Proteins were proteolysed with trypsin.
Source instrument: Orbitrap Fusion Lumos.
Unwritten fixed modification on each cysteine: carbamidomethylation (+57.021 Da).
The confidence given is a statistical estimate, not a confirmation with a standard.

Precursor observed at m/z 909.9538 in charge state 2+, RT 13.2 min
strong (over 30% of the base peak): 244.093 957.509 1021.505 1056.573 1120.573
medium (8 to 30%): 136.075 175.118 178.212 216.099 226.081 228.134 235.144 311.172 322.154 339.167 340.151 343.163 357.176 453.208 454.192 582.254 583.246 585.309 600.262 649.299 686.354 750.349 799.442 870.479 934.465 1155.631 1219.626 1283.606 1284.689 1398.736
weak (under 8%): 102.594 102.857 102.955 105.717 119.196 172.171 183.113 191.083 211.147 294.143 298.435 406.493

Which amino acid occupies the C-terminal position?
Arginine (R)

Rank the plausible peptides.
ENLNEVVSALTAQQM(+15.99)R
Conf.: 99%
Not ruled out: none close

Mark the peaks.
y9-CH4SO at 957.51 | y10-CH4SO at 1056.57 | y10 at 1120.57 | b2 at 244.09 | y9 at 1021.51 | y6-CH4SO at 686.35 | b5-H2O at 582.25 | y8-CH4SO at 870.48 | b5 at 600.26 | y7-CH4SO at 799.44 | y1 at 175.12 | b2-H2O at 226.08 | y6 at 750.35 | internal-NEV at 343.16 | b3 at 357.18 | b4-H2O at 453.21 | y12-CH4SO at 1284.69 | y13-CH4SO at 1398.74 | y5-CH4SO at 585.31 | b5-NH3 at 583.25 | y5 at 649.30 | b3-NH3 at 340.15 | y8 at 934.47 | internal-NL at 228.13 | b4-NH3 at 454.19 | y11 at 1219.63 | y2 at 322.15 | b3-H2O at 339.17 | a2 at 216.10

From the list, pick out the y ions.
y1, y2, y5, y6, y8, y9, y10 and y11.